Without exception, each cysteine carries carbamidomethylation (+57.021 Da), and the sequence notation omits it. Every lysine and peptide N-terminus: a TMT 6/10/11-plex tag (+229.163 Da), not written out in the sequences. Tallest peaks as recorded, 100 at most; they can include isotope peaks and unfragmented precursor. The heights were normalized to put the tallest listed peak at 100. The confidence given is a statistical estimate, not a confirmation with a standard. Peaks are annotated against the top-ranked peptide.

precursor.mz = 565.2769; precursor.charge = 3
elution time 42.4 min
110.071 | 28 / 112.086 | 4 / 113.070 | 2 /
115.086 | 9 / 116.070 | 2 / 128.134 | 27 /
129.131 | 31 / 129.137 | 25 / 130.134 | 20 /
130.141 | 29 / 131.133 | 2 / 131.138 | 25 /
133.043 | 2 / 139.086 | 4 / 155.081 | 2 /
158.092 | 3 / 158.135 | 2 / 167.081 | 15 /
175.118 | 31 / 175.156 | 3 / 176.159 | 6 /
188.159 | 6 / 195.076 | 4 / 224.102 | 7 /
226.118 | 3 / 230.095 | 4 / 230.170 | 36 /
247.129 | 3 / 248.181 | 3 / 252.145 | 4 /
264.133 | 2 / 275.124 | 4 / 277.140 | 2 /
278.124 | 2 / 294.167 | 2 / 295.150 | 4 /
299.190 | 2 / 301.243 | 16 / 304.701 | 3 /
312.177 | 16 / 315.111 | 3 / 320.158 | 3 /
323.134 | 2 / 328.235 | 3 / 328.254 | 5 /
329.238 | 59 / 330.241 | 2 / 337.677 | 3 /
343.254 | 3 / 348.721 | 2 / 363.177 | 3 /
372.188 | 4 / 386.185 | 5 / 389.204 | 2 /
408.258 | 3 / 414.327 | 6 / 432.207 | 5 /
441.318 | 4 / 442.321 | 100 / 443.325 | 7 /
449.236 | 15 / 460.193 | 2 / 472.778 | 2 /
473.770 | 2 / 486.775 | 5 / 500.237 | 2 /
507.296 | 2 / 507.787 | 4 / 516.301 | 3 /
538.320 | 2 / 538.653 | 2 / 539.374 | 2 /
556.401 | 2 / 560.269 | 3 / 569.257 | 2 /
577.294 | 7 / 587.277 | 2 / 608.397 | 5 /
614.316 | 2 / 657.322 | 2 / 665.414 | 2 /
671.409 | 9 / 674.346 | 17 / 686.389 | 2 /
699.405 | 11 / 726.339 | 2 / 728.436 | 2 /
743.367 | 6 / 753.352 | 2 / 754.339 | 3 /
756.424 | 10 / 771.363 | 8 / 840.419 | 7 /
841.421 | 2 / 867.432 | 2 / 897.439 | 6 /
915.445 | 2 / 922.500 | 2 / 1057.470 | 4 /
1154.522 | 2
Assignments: 110.071 is imm(H), 112.086 is imm(R-NH3), 128.134 is reporter ion, 129.131 is reporter ion, 129.137 is reporter ion, 130.134 is reporter ion, 130.141 is reporter ion, 131.133 is reporter ion, 131.138 is reporter ion, 133.043 is imm(C(cam)), 155.081 is GP internal, 158.092 is y1-NH3, 175.118 is y1, 226.118 is PQ internal, 230.170 is whole tag, 247.129 is HH-CO internal, 275.124 is HH internal, 294.167 is y2-H2O, 295.150 is y2-NH3, 301.243 is a1, 312.177 is y2, 315.111 is PCG internal, 329.238 is b1, 330.241 is b1 iso1, 337.677 is y5++, 363.177 is PQH internal, 372.188 is y6-H3PO4++, 414.327 is a2, 432.207 is y3-NH3, 442.321 is b2, 443.325 is b2 iso1, 449.236 is y3, 500.237 is PQHH internal, 539.374 is b3, 560.269 is y4-NH3, 577.294 is y4, 657.322 is y5-NH3, 671.409 is a4, 674.346 is y5, 699.405 is b4, 743.367 is y6-H3PO4, 756.424 is b5, 840.419 is y7-H3PO4, 841.421 is y7-H3PO4 iso1, 897.439 is y8-H3PO4, 922.500 is b7-H3PO4, 1057.470 is y9-H3PO4, 1154.522 is y10-H3PO4
Putative peptide: VLPCGPS(ph)PQHHR
Conf.: 99%
Lower-ranked matches: none in contention
Elemental formula: C67[13C]4H114N22[15N]O21PS
Calculated mass: 1692.8123 Da
Precursor mass error: -2.0 ppm
Explained intensity: 78%
Bond coverage: 10 of 11
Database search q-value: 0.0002
Protein: FYVE, RhoGEF and PH domain-containing protein 1 (FGD1, P98174)
Stretches of unproven order: P6-S7

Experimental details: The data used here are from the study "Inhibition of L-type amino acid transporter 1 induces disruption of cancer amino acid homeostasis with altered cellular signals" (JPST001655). The sample was taken from Homo sapiens. Sample conditions: material: biliary tract cancer cells; strain: KKU-100; time: 30 min; extract: Fe(III)-IMAC phosphopeptide enrichment. Enzyme: trypsin. MS used: Q Exactive.